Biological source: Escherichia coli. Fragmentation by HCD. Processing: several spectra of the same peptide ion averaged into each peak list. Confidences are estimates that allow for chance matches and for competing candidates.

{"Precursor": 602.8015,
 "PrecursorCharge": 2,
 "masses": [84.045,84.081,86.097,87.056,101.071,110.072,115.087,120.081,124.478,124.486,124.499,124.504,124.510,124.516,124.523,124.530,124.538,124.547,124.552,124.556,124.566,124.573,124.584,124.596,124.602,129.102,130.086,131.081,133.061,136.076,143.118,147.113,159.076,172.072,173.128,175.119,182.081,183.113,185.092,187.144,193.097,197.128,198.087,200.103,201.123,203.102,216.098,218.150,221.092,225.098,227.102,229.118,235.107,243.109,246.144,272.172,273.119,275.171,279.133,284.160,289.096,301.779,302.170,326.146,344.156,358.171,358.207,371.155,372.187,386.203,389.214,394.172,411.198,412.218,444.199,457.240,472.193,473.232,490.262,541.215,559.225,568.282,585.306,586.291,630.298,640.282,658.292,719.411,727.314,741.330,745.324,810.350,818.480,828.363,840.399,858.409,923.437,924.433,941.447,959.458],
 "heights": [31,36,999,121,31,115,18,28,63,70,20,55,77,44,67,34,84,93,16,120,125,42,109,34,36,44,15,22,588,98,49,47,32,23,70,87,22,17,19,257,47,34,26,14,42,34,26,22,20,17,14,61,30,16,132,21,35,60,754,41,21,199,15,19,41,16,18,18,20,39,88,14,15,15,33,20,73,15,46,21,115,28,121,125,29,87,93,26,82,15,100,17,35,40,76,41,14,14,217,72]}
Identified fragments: 133.061: y1 +N, 246.144: y2 +I, 172.072: b2 +GN, 472.193: b4 +YH, 559.225: b5 +S, 658.292: b6 +V, 745.324: b7 +S, 858.409: b8 +I, 959.458: b9 +T, 229.118: y2-17, 541.215: b5-18, 640.282: b6-18, 727.314: b7-18, 840.399: b8-18, 941.447: b9-18, 444.199: a4, 630.298: a6, 173.128: internal SI-28, 183.113: internal SI-18, 201.123: internal SI, 225.098: internal HS, 284.160: internal SIT-18, 302.170: internal SIT, 411.198: internal HSVS, 86.097: immonium L/I, 87.056: immonium N, 110.072: immonium H, 136.076: immonium Y
Hits:
1. GNYHSVSITIN 99%
PTMs: none; Elemental formula: C52H81N15O18; Monoisotopic mass: 1203.5884 Da; Intensity explained: 46%; Taxon: Escherichia coli; Stretches of unproven order: G1-N2, Y3-H4